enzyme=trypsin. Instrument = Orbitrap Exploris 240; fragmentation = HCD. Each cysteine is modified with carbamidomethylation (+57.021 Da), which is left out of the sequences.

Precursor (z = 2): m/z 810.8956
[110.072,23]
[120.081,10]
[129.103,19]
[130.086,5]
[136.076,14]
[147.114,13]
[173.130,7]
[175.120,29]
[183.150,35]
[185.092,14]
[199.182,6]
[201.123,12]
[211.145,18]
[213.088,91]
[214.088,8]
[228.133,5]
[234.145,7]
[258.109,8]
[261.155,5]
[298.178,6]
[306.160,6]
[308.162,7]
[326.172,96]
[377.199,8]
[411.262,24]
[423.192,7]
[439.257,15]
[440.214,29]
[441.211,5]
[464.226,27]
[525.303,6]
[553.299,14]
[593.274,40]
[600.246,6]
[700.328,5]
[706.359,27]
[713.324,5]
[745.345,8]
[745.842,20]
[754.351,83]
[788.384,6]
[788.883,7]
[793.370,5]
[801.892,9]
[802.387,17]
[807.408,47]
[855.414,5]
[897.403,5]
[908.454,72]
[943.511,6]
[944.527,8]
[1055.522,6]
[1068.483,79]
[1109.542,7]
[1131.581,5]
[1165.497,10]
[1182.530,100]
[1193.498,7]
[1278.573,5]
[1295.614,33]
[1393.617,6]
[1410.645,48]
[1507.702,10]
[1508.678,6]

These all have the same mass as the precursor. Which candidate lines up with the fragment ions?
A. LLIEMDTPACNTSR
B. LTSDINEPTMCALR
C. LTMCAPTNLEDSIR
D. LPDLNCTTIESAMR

LPDLNCTTIESAMR, labeled D. Matched b and y ions stand at 3 for A, 3 for B, 3 for C and 19 for D.

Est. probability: 0.99
Fragment ions: 175.120 (y(1)); 183.150 (a(2)); 185.092 (int. PD-CO); 211.145 (b(2)); 213.088 (int. PD); 214.088 (int. PD iso1); 228.133 (int. LN); 298.178 (a(3)); 306.160 (y(2)); 308.162 (b(3)-H2O); 326.172 (b(3)); 377.199 (y(3)); 411.262 (a(4)); 439.257 (b(4)); 440.214 (int. PDLN); 464.226 (y(4)); 525.303 (a(5)); 553.299 (b(5)); 593.274 (y(5)); 600.246 (int. PDLNC); 706.359 (y(6)); 713.324 (b(6)); 745.345 (y(13)-H2O²⁺); 745.842 (y(13)-NH3²⁺); 754.351 (y(13)²⁺); 801.892 (p-H2O²⁺); 802.387 (p-NH3²⁺); 807.408 (y(7)); 908.454 (y(8)); 1068.483 (y(9)); 1165.497 (y(10)-NH3); 1182.530 (y(10)); 1278.573 (y(11)-NH3); 1295.614 (y(11)); 1393.617 (y(12)-NH3); 1410.645 (y(12)); 1507.702 (y(13))